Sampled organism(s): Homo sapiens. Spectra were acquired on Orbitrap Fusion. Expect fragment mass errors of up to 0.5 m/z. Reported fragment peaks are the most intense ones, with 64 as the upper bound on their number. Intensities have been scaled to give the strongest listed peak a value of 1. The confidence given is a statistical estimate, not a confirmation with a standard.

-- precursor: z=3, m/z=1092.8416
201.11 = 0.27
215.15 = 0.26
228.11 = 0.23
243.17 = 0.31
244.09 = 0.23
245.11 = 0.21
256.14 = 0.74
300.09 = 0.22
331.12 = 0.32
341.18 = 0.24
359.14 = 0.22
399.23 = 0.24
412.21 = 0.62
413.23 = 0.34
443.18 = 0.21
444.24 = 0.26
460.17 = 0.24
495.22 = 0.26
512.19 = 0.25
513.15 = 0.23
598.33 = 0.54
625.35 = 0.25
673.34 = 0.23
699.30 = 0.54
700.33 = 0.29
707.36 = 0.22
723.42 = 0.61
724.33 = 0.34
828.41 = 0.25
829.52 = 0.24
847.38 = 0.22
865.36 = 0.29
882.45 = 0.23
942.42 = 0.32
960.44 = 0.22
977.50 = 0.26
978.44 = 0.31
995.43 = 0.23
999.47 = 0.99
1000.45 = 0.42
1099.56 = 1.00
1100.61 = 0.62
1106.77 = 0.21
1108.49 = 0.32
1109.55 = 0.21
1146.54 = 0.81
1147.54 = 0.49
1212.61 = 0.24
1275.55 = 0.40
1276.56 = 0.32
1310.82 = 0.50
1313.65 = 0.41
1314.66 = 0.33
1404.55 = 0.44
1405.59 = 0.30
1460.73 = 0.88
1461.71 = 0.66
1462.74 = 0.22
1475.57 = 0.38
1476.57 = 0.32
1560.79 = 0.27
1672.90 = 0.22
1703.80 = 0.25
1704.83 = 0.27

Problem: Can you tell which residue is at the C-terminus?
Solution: Lysine [K].

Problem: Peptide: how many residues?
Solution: A total of 29 residues.

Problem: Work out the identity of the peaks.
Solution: 999.47: y9, 1146.54: y10, 256.14: y2, 412.21: y4, 699.30: y6, 598.33: y5, 1147.54: y10+i, 1404.55: y12, 1000.45: y9+i, 1275.55: y11, 1475.57: y13, 1108.49: b10, 942.42: y8, 1476.57: y13+i, 1276.56: y11+i, 978.44: b9-NH3, 1405.59: y12+i, 700.33: y6+i, 865.36: b8-NH3, 977.50: y17^2 or b9-H2O, 828.41: y7, 341.18: b4-H2O, 228.11: b3-H2O, 882.45: b8, 995.43: b9, 359.14: b4, 300.09: y5^2, 707.36: a7, 1109.55: b10+i

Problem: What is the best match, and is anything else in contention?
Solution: SGTIFDNFLITNDEAYAEEFGNETWGVTK[Label:13C(6)15N(2)]
Confidence: 99%

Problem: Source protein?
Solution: Calreticulin (CALR, P27797), residues 323 to 351.

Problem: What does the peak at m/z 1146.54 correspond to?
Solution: The peak at m/z 1146.54 is y10: the last 10 residues (FGNETWGVTK), charge 1+.

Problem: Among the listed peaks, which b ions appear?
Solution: b4, b8, b9 and b10.

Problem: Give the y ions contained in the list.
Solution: y2, y4, y5, y6, y7, y8, y9, y10, y11, y12 and y13.